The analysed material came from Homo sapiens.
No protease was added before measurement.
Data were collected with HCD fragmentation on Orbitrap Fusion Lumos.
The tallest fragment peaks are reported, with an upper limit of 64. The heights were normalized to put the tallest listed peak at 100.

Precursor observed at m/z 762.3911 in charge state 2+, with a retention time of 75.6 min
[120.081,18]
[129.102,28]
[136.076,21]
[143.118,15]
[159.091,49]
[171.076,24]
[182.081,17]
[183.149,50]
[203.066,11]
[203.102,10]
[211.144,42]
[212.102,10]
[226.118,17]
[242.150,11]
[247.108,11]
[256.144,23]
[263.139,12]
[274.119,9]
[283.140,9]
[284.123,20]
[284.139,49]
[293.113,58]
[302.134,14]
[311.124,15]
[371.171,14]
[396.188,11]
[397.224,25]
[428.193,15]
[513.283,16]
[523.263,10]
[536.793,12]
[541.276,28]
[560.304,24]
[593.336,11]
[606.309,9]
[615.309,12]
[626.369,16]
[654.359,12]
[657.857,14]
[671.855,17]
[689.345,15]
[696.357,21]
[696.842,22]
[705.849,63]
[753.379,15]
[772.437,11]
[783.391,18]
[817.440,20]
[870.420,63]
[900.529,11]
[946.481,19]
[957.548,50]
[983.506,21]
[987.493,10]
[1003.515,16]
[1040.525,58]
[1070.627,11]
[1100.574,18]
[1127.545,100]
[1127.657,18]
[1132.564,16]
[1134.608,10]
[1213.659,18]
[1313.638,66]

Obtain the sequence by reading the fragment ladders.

Precursor neutral mass is 1522.768 Da (m/z 762.3911, charge state 2+).

y series, read from the C-terminus, starting from water plus a proton (19.018):
y1 182.081: +163.063 = Y
y2 311.124: +129.043 = E
y? 696.357: +385.233 = a stretch that the mass alone does not identify
y? 783.391: +87.034 = S
y? 870.420: +87.029 = S
y? 983.506: +113.086 = L/I
y? 1040.525: +57.019 = G
y? 1313.638: +273.113 = a gap that may be S + W (this step gives no order)
From: last y ion; to: whole peptide (MH+); difference: 210.14 = a gap that may be L/I + P (this step gives no order)

Here is the b series, read from the N-terminus and starting from a proton (1.007):
b2 211.144: +210.137 = a gap that may be L/I + P (this step gives no order)
b3 397.224: +186.080 = W
b5 541.276: +144.052 = a gap that may be G + S (this step gives no order)
b6 654.359: +113.083 = L/I
b? 1100.574: +446.215 = a stretch that the mass alone does not identify
b? 1213.659: +113.085 = L/I
Step from the final b ion to the whole peptide (MH+ - H2O): 292.11 = a gap that may be E + Y (this step gives no order)

b 397.224 plus y 1040.525 differs from the neutral mass plus two protons by 87.03 = S
b 1100.574 plus y 696.357 differs from the neutral mass plus two protons by 272.15 = a stretch that the mass alone does not identify

Partial sequence: [210.137 Da]WSGLSS[272.15 Da]LEY. Mass does not tell L from I, so L stands for either.

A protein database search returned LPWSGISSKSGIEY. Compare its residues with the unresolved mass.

210.137 Da is LP, whose residues add up to 210.137.
272.15 Da is KSG, whose residues add up to 272.148.
Its calculated mass is 1522.767 Da, and the precursor gives 1522.768.

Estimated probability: 99%
Explained peaks:
| m/z | ion |
|---|---|
| 136.076 | Imm-Y |
| 159.091 | Imm-W |
| 182.081 | y1 |
| 183.149 | a2 |
| 211.144 | b2 |
| 256.144 | int. PW-CO |
| 274.119 | int. WS |
| 284.139 | int. PW |
| 293.113 | y2-H2O |
| 311.124 | y2 |
| 371.171 | int. PWS |
| 397.224 | b3 |
| 428.193 | int. PWSG |
| 513.283 | a5 |
| 523.263 | b5-H2O |
| 541.276 | b5 |
| 626.369 | a6 |
| 654.359 | b6 |
| 671.855 | b13 2+ |
| 696.357 | y6 |
| 696.842 | y13-H2O 2+ |
| 705.849 | y13 2+ |
| 753.379 | precursor-H2O 2+ |
| 783.391 | y7 |
| 870.420 | y8 |
| 983.506 | y9 |
| 1040.525 | y10 |
| 1100.574 | b11 |
| 1213.659 | b12 |
| 1313.638 | y12 |